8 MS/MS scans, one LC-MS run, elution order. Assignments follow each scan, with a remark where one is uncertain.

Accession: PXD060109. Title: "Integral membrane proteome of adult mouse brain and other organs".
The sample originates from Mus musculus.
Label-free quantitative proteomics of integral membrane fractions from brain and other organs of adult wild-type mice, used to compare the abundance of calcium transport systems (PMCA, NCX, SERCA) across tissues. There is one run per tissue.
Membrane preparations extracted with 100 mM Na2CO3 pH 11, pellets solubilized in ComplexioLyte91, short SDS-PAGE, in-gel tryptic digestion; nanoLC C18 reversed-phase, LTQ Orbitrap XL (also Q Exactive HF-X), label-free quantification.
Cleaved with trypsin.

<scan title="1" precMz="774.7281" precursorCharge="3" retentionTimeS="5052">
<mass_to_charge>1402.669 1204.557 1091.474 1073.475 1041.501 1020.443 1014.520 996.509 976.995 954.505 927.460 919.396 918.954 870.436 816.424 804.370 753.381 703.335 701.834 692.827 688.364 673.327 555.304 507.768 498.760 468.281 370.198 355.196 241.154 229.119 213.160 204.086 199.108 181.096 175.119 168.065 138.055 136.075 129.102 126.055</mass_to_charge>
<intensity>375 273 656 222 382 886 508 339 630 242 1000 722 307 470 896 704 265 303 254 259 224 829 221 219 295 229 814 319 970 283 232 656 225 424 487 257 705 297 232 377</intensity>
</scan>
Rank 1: (+27.99)-LVEVNGENVEKETHQQVVSR
Certainty: doubtful
Measured neutral mass: 2321.162 Da
Matched peaks: 927.460 (y16++), 241.154 (b2+), 370.198 (b3+), 976.995 (y17++), 175.119 (y1+), 870.436 (y15++), 1041.501 (y18++), 918.954 (y16-NH3++), 954.505 (y8+), 213.160 (a2+)

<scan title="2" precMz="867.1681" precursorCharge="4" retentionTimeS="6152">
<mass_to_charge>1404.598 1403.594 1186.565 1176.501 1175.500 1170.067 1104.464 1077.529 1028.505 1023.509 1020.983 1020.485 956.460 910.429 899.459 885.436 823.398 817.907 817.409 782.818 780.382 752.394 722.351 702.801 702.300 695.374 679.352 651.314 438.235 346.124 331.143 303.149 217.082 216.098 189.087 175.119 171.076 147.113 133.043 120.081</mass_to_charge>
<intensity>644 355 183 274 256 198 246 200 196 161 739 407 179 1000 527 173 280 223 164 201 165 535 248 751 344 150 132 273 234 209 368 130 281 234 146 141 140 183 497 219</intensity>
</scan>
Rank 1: TNNWVNRPPTLMEQYNE(+57.02)INAISTAC(+57.02)SSGLK
Certainty: doubtful
Other candidates: TNNWVNRPPTLME(+57.02)QYNEINAISTAC(+57.02)SSGLK, doubtful; TNNWVNRPPTLM(+57.02)EQYNEINAISTAC(+57.02)SSGLK, doubtful
Same sequence; the site is what is uncertain.
Measured neutral mass: 3464.643 Da
Matched peaks, taking the likeliest candidate: 910.429 (y9+), 133.043 (imm. C(cam)), 823.398 (y8+), 651.314 (y6+), 722.351 (y7+), 216.098 (b2+), 1077.529 (y11-NH3+), 147.113 (y1+), 1186.565 (b19++), 885.436 (b7+), 1023.509 (y10+)

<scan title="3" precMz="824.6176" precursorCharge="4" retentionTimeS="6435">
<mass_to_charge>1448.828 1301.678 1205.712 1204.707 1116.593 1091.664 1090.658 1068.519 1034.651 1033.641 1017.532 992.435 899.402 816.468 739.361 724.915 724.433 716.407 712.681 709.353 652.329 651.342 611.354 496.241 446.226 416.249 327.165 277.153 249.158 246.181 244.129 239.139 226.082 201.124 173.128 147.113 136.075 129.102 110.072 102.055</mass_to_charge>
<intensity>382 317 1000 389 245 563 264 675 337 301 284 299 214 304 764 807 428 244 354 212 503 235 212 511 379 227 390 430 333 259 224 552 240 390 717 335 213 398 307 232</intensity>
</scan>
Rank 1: MTVAHMWFDNQIH(+57.02)EADTTENQSGVSFDK
Certainty: doubtful
Other candidates: MTVAH(+57.02)MWFDNQIHEADTTENQSGVSFDK, doubtful
Same sequence; the site is what is uncertain.
Measured neutral mass: 3294.441 Da
Matched peaks, taking the likeliest candidate: 739.361 (y7+), 496.241 (y4+), 652.329 (y6+), 129.102 (y1-H2O+), 147.113 (y1+), 110.072 (imm. H), 992.435 (b16++), 102.055 (imm. E), 244.129 (y2-H2O+), 899.402 (b14++)

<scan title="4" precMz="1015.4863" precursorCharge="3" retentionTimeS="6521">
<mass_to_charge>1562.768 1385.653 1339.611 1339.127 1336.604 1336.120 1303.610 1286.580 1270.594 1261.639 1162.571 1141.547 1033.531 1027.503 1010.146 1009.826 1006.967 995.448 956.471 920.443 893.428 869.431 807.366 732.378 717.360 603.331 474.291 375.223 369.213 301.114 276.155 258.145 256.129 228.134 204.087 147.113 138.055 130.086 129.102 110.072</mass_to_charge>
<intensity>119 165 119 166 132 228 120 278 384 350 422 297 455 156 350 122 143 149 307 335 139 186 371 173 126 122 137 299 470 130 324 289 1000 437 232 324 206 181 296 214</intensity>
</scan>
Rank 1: (+27.99)-AGVLADDHLIEVNGENVENASHEEVVEK
Certainty: fairly confident
Mass error: +0.0 ppm
Species: Mus musculus
Measured neutral mass: 3043.437 Da
Matched peaks: 256.129 (b3+), 369.213 (b4+), 1033.531 (b10+), 228.134 (a3+), 1162.571 (b11+), 1270.594 (y11+), 807.366 (b8+), 1261.639 (b12+), 920.443 (b9+), 147.113 (y1+), 276.155 (y2+), 956.471 (y8+), 375.223 (y3+), 1141.547 (y10+), 129.102 (y1-H2O+), 258.145 (y2-H2O+), 110.072 (imm. H), 869.431 (y7+), 130.086 (y1-NH3+), 732.378 (y6+), 1027.503 (y9+), 474.291 (y4+), 301.114 (int NGE), 603.331 (y5+)

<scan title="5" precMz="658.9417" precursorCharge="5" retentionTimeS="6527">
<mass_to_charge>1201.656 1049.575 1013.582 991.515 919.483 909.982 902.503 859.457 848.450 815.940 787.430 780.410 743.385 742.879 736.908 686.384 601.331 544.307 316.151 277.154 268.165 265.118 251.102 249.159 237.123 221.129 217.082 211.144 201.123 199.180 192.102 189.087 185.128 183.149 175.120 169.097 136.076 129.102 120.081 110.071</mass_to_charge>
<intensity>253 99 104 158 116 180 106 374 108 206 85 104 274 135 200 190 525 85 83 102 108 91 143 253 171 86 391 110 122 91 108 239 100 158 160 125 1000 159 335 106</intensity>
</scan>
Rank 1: SEVTFTTPAVYIYTSGTTGLPK(+57.02)AATINHHR
Certainty: tentative
Measured neutral mass: 3289.672 Da
Matched peaks: 136.076 (imm. Y), 601.331 (y10++), 217.082 (b2+), 859.457 (y16++), 120.081 (imm. F), 1201.656 (y10+), 249.159 (int YI-CO), 189.087 (a2+), 815.940 (y15++), 736.908 (y13++), 686.384 (y12++), 909.982 (y17++), 237.123 (int YT-CO), 175.120 (y1+), 991.515 (y18++), 183.149 (int LP-CO), 169.097 (int PA), 201.123 (int VT), 919.483 (y8+), 211.144 (int LP), 848.450 (y7+), 268.165 (int PAV), 110.071 (imm. H), 277.154 (int YI), 265.118 (int YT), 787.430 (y14++), 316.151 (b3+)

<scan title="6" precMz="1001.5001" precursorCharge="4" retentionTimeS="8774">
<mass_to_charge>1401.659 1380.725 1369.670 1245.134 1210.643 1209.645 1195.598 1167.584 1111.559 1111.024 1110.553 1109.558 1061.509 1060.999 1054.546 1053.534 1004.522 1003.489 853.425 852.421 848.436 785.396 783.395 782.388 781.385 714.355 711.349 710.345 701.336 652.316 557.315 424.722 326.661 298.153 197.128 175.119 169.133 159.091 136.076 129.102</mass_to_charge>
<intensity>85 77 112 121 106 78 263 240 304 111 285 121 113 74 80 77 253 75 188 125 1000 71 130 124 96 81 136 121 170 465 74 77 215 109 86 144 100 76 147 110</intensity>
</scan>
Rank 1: WKGENVATTEVADIVGLVDFVEEVNVYGVPVPGHEGR, carrying a sodium ion in place of a proton (+21.982 Da) at an undetermined site
Certainty: tentative
Measured neutral mass: 4001.971 Da
Matched peaks: 848.436 (y8+), 652.316 (y6+), 1110.553 (y20++), 1195.598 (y22++), 1004.522 (y10+), 1167.584 (y11+), 326.661 (y6++), 701.336 (b13++), 136.076 (imm. Y), 175.119 (y1+), 1245.134 (y23++), 1061.509 (y19++ isotope), 298.153 (b2-NH3+), 169.133 (int VP-CO), 197.128 (int VP), 1401.659 (b13+), 714.355 (b6+), 1380.725 (y13+), 424.722 (y8++), 159.091 (imm. W), 1003.489 (y18++), 1060.999 (y19++), 785.396 (b7+)

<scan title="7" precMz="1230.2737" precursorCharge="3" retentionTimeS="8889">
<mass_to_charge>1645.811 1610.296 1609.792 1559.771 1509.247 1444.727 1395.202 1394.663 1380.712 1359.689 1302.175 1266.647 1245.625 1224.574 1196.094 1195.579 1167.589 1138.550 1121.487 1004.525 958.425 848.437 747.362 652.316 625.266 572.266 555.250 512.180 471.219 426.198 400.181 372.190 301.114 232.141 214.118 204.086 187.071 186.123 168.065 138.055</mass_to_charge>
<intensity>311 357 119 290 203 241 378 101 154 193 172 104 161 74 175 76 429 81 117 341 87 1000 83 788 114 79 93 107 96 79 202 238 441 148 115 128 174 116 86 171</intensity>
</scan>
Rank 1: GENVATTEVADIVGLVDFVEEVNVYGVPVPGHEGR plus a sodium ion in place of a proton (+21.982 Da), site not determined
Certainty: tentative
Measured neutral mass: 3687.799 Da
Matched peaks: 848.437 (y8+), 652.316 (y6+), 301.114 (b3+), 1167.589 (y11+), 1610.296 (y30++ isotope), 1004.525 (y10+), 372.190 (a4+), 400.181 (b4+), 187.071 (b2+), 1380.712 (y13+), 232.141 (y2+), 1609.792 (y30++), 186.123 (int NV-CO), 214.118 (int NV), 1266.647 (y12+), 471.219 (b5+), 572.266 (b6+), 1195.579 (y22++)

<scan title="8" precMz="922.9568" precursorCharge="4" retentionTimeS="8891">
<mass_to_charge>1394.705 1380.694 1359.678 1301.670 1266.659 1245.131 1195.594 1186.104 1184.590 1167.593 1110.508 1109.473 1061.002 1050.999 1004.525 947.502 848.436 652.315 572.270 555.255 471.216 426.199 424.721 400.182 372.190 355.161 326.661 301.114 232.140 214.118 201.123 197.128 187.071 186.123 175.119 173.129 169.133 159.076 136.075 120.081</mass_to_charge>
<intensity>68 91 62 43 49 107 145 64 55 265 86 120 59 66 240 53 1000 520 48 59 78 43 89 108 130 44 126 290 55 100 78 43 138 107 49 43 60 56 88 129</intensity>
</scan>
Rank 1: no confident match
Measured neutral mass: 3687.798 Da